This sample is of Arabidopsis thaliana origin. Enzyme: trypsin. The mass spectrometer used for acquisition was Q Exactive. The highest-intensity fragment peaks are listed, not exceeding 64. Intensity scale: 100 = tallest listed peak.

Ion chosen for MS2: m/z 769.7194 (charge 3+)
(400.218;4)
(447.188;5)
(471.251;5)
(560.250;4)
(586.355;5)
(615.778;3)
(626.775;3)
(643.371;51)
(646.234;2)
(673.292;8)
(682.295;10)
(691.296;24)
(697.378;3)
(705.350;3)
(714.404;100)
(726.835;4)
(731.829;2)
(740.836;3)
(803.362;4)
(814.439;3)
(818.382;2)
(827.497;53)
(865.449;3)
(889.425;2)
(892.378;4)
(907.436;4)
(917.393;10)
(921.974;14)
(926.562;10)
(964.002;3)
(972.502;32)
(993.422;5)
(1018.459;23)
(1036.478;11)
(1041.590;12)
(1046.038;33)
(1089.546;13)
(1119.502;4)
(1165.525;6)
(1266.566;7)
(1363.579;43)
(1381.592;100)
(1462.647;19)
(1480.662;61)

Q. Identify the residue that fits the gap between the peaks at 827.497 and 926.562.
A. The interval measures 99.065 and matches valine (V), residue mass 99.068.

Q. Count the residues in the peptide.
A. 20 residues in total.

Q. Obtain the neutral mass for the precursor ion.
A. From (m/z − 1.00728) × 3 we get 2306.136 Da.

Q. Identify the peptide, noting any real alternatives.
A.
* ESFTNTRAETEDVIAGWRPK (near certain)

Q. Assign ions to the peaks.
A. 1381.59 -> b12 | 714.40 -> y6 | 1480.66 -> b13 | 827.50 -> y7 | 643.37 -> y5 | 1363.58 -> b12-H2O | 1046.04 -> y18++ | 972.50 -> y17++ | 691.30 -> b12++ | 1018.46 -> b9-H2O | 1462.65 -> b13-H2O | 921.97 -> y16++ | 1089.55 -> y19++ | 1041.59 -> y9 | 1036.48 -> b9 | 926.56 -> y8 | 682.30 -> b12-H2O++ | 1266.57 -> b11 | 586.36 -> y4 | 447.19 -> b4-H2O | 471.25 -> internal AGWR | 907.44 -> b8 | 1119.50 -> b10-H2O | 560.25 -> b10-H2O++ | 697.38 -> y6-NH3 | 964.00 -> y17-NH3++ | 740.84 -> b13++ | 814.44 -> y14++ | 731.83 -> b13-H2O++ | 889.43 -> b8-H2O | 818.38 -> b7-H2O

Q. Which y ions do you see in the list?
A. y4, y5, y6, y7, y8, y9, y14, y16, y17, y18 and y19.

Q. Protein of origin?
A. Glutathione S-transferase DHAR3, chloroplastic (DHAR3, Q8LE52), residues 236 to 255 (other genes whose proteins hold it: 2).

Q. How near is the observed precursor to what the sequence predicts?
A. The calculated m/z is 769.7170, so the error is +3.1 ppm.